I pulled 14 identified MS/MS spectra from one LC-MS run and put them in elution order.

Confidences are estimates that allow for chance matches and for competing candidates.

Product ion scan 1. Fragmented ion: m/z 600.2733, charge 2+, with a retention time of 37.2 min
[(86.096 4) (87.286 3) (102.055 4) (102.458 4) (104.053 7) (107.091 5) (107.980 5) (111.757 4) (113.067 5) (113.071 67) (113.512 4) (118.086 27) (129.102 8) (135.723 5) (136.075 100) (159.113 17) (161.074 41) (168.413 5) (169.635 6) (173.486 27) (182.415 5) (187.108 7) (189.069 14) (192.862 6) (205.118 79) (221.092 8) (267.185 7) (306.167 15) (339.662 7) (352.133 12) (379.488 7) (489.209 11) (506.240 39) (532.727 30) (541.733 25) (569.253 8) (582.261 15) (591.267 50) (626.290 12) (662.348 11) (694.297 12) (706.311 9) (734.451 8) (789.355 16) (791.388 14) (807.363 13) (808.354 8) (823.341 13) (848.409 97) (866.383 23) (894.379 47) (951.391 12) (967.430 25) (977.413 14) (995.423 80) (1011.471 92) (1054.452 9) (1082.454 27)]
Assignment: GMYGEREATSV
Estimated probability: 99%
Marked peaks: immonium E 102.055; immonium M 104.053; y1 118.086; immonium Y 136.075; a2 161.074; y2-H2O 187.108; b2 189.069; y2 205.118; int YG 221.092; y3 306.167; b3 352.133; b9-H2O++ 489.209; y5 506.240; b10-H2O++ 532.727; b10++ 541.733; prec-H2O++ 591.267; y6 662.348; b6 694.297; y7 791.388; b7 823.341; y8 848.409; a8 866.383; b8 894.379; a9 967.430; b9-H2O 977.413; b9 995.423; y9 1011.471; b10 1082.454

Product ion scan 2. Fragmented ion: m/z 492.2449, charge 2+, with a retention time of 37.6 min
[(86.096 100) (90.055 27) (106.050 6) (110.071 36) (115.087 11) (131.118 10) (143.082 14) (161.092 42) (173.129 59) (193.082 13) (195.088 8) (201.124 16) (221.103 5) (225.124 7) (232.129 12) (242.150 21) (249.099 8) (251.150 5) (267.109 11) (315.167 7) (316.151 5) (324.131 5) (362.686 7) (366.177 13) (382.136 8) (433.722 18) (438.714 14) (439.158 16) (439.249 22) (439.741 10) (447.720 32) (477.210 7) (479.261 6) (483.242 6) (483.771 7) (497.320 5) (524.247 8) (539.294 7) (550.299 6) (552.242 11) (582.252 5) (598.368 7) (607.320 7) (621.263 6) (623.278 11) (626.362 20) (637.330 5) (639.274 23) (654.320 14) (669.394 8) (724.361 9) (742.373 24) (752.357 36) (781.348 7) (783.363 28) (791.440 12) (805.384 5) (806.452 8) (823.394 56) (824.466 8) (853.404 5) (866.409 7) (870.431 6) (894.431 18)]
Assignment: SLDEHGIAAA
Estimated probability: 99%
Marked peaks: immonium L/I 86.096; y1 90.055; immonium H 110.071; y2-H2O 143.082; y2 161.092; a2 173.129; int HG 195.088; b2 201.124; y3 232.129; int EH-H2O 249.099; int EH 267.109; b3 316.151; int EHG 324.131; int DEH 382.136; b9-H2O++ 438.714; int DEHG 439.158; b9++ 447.720; prec-H2O++ 483.242; y6 539.294; b5 582.252; b6-H2O 621.263; b6 639.274; a7 724.361; b7 752.357; y8 783.363; b8-H2O 805.384; b8 823.394; b9 894.431
Probably mixed in: IQVEHLASS/2 at m/z 492.26, with y1 106.050; y2 193.082; b2 242.150; b5 607.320; y7 742.373; b7 791.440; y8 870.431

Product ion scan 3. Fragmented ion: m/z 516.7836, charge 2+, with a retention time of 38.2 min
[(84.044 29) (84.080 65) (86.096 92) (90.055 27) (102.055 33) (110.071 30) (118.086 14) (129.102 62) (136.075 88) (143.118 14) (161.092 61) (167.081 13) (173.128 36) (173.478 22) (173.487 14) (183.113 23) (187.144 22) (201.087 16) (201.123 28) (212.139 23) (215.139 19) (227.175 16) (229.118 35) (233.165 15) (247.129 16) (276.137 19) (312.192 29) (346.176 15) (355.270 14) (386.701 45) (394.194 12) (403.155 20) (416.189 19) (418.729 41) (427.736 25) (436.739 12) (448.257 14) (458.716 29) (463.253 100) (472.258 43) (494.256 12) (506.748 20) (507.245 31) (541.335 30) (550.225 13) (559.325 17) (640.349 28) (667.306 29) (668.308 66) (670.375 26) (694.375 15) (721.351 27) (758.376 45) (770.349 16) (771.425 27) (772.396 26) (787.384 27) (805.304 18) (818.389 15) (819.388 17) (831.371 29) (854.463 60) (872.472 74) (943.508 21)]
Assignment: KLIDAETTAA
Estimated probability: 99%
Marked peaks: immonium E-H2O 84.044; immonium K-NH3 84.080; immonium L/I 86.096; y1 90.055; immonium E 102.055; y2 161.092; b3 355.270; b8-H2O++ 427.736; b8++ 436.739; b9-H2O++ 463.253; b9++ 472.258; b5 541.335; b6 670.375; b7 771.425; b8-H2O 854.463; b8 872.472; b9 943.508

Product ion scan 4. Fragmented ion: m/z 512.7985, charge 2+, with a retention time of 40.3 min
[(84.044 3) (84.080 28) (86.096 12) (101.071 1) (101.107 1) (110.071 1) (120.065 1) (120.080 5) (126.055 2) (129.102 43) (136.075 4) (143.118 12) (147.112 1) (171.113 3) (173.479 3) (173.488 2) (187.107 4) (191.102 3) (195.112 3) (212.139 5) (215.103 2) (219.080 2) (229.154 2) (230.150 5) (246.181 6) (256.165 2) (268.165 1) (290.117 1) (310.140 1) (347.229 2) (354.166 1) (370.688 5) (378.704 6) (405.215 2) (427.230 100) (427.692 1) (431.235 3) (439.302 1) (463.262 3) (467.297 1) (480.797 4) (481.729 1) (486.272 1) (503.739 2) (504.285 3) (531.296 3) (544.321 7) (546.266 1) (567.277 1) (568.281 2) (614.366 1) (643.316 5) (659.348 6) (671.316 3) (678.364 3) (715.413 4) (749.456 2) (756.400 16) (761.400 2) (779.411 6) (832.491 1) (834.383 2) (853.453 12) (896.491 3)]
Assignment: KM(ox)AALFTKV
Estimated probability: 90%
Marked peaks: immonium K-NH3 84.080; immonium L/I 86.096; a1 101.107; immonium F 120.080; b2-CH4SO 212.139; y2-NH3 229.154; y2 246.181; y3 347.229; b5-CH4SO 467.297; prec-CH4SO++ 480.797; prec-NH3++ 504.285; b5 531.296; b6-CH4SO 614.366; b6 678.364; b7-CH4SO 715.413; y7 749.456; b7-H2O 761.400; b7 779.411; y8-CH4SO 832.491; y8 896.491

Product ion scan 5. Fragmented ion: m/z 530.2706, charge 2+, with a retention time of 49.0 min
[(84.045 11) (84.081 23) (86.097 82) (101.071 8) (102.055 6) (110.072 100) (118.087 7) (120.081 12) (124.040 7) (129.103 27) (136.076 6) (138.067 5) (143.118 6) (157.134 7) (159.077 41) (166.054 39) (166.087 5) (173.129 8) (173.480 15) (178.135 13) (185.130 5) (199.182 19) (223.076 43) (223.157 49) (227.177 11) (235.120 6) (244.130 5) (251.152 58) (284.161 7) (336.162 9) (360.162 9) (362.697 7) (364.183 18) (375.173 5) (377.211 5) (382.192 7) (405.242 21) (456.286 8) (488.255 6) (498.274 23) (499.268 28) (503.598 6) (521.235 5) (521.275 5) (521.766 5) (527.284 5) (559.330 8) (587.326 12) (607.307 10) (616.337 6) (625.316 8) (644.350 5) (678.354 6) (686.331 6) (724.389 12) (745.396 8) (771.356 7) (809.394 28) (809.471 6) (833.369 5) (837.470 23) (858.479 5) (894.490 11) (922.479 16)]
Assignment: HLMKDVLGM(ox)
Estimated probability: 99%
Marked peaks: immonium K-NH3 84.081; immonium L/I 86.097; y1-CH4SO 102.055; immonium H 110.072; y2-CH4SO 159.077; y1 166.054; y2 223.076; a2 223.157; int KD 244.130; b2 251.152; y3 336.162; b6++ 362.697; b3-H2O 364.183; int MKD 375.173; b3 382.192; int KDVL 456.286; int LMKD 488.255; prec-CH4SO++ 498.274; b5-H2O 607.307; b5 625.316; y6 678.354; b6 724.389; y7-CH4SO 745.396; y7 809.394; a7 809.471; b7 837.470; y8-CH4SO 858.479; b8 894.490; y8 922.479

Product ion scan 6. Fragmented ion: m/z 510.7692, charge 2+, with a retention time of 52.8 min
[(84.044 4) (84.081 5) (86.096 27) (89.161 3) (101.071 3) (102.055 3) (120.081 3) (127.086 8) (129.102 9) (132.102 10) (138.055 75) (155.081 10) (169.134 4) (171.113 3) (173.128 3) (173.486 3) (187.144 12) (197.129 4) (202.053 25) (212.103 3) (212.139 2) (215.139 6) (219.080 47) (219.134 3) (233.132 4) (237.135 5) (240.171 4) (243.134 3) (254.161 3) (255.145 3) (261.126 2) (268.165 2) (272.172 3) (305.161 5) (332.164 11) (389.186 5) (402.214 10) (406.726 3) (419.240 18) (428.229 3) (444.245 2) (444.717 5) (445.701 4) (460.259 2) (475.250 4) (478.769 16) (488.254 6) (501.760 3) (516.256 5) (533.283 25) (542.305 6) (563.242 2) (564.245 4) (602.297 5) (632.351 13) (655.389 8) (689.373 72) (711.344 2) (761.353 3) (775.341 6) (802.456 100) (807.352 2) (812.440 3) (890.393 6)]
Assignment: AM(ox)LGVNPRF
Estimated probability: 99%
Marked peaks: immonium L/I 86.096; immonium F 120.081; b2-CH4SO 155.081; int LG 171.113; int NP 212.103; b2 219.080; int M(ox)L-CO 233.132; int PR 254.161; int M(ox)L 261.126; b3-CH4SO 268.165; y2-NH3 305.161; b3 332.164; b4 389.186; y3-NH3 402.214; y3 419.240; b8++ 428.229; a5 460.259; y8++ 475.250; prec-CH4SO++ 478.769; b5 488.254; prec-H2O++ 501.760; y4-NH3 516.256; y4 533.283; b6 602.297; y5 632.351; y6 689.373; y7 802.456

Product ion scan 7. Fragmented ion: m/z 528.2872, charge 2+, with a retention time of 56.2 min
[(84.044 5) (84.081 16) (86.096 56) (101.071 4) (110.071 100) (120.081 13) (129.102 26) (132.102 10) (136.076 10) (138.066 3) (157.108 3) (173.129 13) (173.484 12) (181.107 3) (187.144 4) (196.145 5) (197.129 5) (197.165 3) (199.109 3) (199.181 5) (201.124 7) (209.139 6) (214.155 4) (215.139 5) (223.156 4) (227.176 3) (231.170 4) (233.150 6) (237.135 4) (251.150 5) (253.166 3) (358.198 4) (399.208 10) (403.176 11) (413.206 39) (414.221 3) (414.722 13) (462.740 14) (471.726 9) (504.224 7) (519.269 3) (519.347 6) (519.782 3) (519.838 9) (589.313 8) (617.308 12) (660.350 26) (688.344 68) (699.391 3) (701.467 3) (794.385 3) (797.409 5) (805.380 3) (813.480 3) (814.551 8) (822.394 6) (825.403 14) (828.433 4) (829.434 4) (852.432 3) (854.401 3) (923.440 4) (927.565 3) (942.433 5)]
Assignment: RMDTLAHVL
Estimated probability: 99%
Marked peaks: immonium L/I 86.096; immonium H 110.071; y1 132.102; int TL-CO 187.144; int TL-H2O 197.129; int HV-CO 209.139; int TL 215.139; y2 231.170; int HV 237.135; b3 403.176; b7++ 413.206; b8++ 462.740; b4 504.224; a5 589.313; b5 617.308; a6 660.350; b6 688.344; a7 797.409; b7 825.403

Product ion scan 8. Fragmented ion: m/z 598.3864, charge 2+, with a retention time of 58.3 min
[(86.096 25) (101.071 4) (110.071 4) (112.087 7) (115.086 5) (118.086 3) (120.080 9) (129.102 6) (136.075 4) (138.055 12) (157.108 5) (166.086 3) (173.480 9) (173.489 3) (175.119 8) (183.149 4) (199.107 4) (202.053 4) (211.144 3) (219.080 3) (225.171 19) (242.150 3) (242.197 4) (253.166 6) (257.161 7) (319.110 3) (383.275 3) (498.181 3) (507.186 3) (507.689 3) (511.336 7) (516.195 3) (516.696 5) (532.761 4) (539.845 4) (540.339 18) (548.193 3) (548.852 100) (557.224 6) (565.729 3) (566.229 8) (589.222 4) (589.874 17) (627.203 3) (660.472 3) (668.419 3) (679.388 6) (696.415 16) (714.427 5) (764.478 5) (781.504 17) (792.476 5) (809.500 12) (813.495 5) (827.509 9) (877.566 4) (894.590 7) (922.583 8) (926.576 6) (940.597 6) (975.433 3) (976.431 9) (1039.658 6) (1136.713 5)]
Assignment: RIIQQGLIRV
Estimated probability: 99%
Marked peaks: immonium L/I 86.096; immonium Q 101.071; immonium R-NH3 112.087; y1 118.086; a2 242.197; b2-NH3 253.166; y2-NH3 257.161; b3 383.275; b4 511.336; b9++ 539.845; prec-NH3++ 589.874; a6 668.419; b6-NH3 679.388; b6 696.415; a7 781.504; b7-NH3 792.476; b7 809.500; y7 813.495; a8 894.590; b8 922.583; y8 926.576; y9 1039.658

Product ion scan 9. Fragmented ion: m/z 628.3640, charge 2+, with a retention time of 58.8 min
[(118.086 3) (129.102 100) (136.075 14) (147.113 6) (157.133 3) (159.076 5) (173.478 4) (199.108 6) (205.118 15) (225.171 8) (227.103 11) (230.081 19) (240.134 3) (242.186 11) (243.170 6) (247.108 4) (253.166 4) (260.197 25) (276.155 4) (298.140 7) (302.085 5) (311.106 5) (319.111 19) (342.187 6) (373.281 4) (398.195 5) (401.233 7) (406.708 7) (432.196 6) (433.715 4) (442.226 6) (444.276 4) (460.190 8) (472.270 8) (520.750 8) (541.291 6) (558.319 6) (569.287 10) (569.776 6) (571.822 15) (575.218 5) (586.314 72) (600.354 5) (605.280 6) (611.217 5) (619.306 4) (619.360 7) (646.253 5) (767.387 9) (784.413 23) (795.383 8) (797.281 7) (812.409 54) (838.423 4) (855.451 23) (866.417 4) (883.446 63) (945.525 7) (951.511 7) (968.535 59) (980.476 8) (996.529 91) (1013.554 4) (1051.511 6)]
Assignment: RLMANPEALKI
Estimated probability: 99%
Marked peaks: int PE-CO 199.108; int PE 227.103; y2-H2O 242.186; y2-NH3 243.170; b2-NH3 253.166; y2 260.197; int PEA 298.140; b6++ 342.187; y3 373.281; b7-NH3++ 398.195; b3 401.233; b7++ 406.708; b8-NH3++ 433.715; b8++ 442.226; a4 444.276; b4 472.270; a5 558.319; b5-NH3 569.287; b5 586.314; prec-H2O++ 619.360; a7 784.413; b7-NH3 795.383; b7 812.409; a8 855.451; b8-NH3 866.417; b8 883.446; a9 968.535; b9 996.529
Probably mixed in: YM(ox)GEEKLIASV/2 at m/z 628.32, with y1 118.086; y2 205.118; y3 276.155; b2 311.106; y9 945.525; b8 980.476; b9 1051.511

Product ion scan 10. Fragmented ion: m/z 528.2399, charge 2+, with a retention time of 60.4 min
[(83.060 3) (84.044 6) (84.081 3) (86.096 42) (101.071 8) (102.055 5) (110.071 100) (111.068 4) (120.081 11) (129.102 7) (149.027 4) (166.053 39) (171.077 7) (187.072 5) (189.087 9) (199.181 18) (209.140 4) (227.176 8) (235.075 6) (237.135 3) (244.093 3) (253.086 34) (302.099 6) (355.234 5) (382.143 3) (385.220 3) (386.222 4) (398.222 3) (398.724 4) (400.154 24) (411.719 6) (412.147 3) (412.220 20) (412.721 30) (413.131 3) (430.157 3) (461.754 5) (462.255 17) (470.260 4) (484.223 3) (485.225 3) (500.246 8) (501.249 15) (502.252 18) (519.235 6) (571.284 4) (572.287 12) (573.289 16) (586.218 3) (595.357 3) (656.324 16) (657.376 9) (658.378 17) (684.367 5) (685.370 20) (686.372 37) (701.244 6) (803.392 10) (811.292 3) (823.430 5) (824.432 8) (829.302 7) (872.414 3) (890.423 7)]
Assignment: LLQDGEFSM(ox)
Estimated probability: 99%
Marked peaks: immonium E-H2O 84.044; immonium L/I 86.096; immonium Q 101.071; immonium E 102.055; immonium F 120.081; y1 166.053; y2-CH4SO 189.087; a2 199.181; b2 227.176; y2-H2O 235.075; y2 253.086; int DGE 302.099; b3 355.234; y3-H2O 382.143; y3 400.154; int QDGE 430.157; b4 470.260; prec-H2O++ 519.235; y5 586.218; b6 656.324; y6 701.244; b7 803.392; y7-H2O 811.292; y7 829.302; b8-H2O 872.414; b8 890.423

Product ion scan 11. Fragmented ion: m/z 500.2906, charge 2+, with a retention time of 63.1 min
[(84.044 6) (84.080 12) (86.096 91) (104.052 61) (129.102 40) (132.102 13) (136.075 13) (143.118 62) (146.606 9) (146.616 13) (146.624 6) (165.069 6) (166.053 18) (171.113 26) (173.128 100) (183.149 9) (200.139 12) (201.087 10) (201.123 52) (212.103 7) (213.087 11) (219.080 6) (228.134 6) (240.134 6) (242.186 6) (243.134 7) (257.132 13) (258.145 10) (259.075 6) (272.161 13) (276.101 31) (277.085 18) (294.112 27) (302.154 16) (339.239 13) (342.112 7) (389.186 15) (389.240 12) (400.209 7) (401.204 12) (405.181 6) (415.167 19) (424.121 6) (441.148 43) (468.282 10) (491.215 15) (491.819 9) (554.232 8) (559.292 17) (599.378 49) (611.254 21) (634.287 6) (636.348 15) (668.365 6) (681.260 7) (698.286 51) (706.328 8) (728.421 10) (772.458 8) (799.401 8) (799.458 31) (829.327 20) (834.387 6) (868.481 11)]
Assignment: SLAEPLKEL
Estimated probability: 99%
Marked peaks: immonium E-H2O 84.044; immonium K-NH3 84.080; immonium L/I 86.096; y1 132.102; a2 173.128; b2 201.123; y2-H2O 243.134; b3 272.161; int PLK 339.239; y3 389.240; b4 401.204; int EPLK 468.282; y5 599.378; y6 728.421; y7 799.458; b8 868.481

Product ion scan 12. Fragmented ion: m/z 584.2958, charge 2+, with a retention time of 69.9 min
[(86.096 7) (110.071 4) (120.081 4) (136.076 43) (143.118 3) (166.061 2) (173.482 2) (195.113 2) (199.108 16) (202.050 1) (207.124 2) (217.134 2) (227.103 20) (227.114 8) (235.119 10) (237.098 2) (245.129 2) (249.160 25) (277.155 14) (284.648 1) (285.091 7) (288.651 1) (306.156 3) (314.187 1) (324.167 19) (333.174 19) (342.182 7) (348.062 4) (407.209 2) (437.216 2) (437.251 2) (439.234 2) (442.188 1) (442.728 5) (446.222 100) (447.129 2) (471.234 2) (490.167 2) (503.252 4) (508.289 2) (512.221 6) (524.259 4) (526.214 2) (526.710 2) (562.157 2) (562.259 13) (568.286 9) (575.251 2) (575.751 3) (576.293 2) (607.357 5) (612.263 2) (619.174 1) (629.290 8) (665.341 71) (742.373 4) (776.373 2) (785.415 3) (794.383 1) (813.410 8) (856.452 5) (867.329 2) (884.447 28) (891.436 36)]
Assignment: YLPEPPFPHA
Estimated probability: 99%
Marked peaks: immonium L/I 86.096; immonium H 110.071; immonium F 120.081; immonium Y 136.076; int PP 195.113; int PE-CO 199.108; int PH-CO 207.124; int PF-CO 217.134; int PE 227.103; y2 227.114; int PH 235.119; int PF 245.129; a2 249.160; b2 277.155; y5++ 284.648; y3-H2O 306.156; y3 324.167; y6++ 333.174; int PPF 342.182; y8-H2O++ 437.216; int PPFP 439.234; y8++ 446.222; y4 471.234; b4 503.252; y5 568.286; int PPFPH 576.293; y6 665.341; y7-H2O 776.373; y7 794.383; y8 891.436
Probably mixed in: RLDEDLAAYC/2 at m/z 584.77, with y2 285.091; b5 629.290; b6 742.373; b7 813.410; b8 884.447

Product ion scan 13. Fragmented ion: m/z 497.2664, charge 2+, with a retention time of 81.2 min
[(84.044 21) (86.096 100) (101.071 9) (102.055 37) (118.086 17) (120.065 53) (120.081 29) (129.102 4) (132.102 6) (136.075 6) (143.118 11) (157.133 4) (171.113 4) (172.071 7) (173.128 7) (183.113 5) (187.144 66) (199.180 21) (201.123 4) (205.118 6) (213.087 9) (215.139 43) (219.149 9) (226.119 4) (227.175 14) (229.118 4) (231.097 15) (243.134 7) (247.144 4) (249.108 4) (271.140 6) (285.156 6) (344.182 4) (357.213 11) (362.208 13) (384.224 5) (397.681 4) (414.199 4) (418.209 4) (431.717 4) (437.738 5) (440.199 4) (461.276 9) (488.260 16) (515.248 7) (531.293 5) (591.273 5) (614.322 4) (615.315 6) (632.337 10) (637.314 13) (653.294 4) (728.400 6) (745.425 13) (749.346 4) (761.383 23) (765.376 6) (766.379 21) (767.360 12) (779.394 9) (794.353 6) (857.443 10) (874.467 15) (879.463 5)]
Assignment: TLFVGNLET
Estimated probability: 99%
Marked peaks: immonium E-H2O 84.044; immonium L/I 86.096; y1-H2O 102.055; y1 120.065; immonium F 120.081; int GN 172.071; a2 187.144; b2 215.139; int FV-CO 219.149; y2-H2O 231.097; int LE 243.134; int FV 247.144; y2 249.108; int VGN 271.140; int GNL 285.156; y3-H2O 344.182; b3 362.208; int VGNL 384.224; int GNLE 414.199; int FVGN 418.209; b4 461.276; prec-H2O++ 488.260; y5-H2O 515.248; b6-NH3 615.315; b6 632.337; b7-NH3 728.400; b7 745.425; y7-H2O 761.383; y7 779.394; b8-NH3 857.443; b8 874.467

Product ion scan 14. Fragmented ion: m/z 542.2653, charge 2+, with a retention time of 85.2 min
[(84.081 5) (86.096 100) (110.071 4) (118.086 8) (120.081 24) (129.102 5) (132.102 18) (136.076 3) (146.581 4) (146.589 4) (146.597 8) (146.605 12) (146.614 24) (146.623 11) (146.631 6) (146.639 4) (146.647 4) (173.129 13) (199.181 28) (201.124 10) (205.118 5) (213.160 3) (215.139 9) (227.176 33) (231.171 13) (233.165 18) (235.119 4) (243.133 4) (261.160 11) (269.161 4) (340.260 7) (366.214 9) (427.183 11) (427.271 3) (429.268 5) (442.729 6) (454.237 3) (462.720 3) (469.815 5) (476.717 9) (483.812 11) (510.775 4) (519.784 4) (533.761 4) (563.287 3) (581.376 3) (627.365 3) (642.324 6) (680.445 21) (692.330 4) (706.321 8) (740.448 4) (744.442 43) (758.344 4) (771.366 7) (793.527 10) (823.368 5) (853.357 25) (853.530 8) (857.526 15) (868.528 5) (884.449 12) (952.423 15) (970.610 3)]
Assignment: FIMEGGAM(ox)VL
Estimated probability: 99%
Marked peaks: immonium L/I 86.096; immonium F 120.081; y1 132.102; y2-H2O 213.160; y2 231.171; a2 233.165; b2 261.160; y6 563.287; y7 692.330; b7 706.321; y8 823.368; b8 853.357; b9 952.423
Probably mixed in: ILIPRM(ox)LLV/2 at m/z 542.35, with y1 118.086; b2 227.176; b3 340.260; b6 740.448; y6 744.442; b7 853.530; y7 857.526; y8 970.610

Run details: Sample species: Homo sapiens. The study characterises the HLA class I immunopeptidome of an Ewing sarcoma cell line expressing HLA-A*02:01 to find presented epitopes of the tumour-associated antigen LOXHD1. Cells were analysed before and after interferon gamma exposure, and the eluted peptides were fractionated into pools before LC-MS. Recorded for this sample: run type: fraction series; strain: SK-N-MC expressing HLA-A*02:01; material: cells; health: Ewing sarcoma; treatment: interferon gamma; dose: 100 IU/mL; time: 24 h; extract: HLA class I peptides (bb7.2 immunoprecipitation); fraction: 2. Take into account that no protease digestion was applied to these peptides. MS instrument: Orbitrap Fusion | fragmentation: HCD.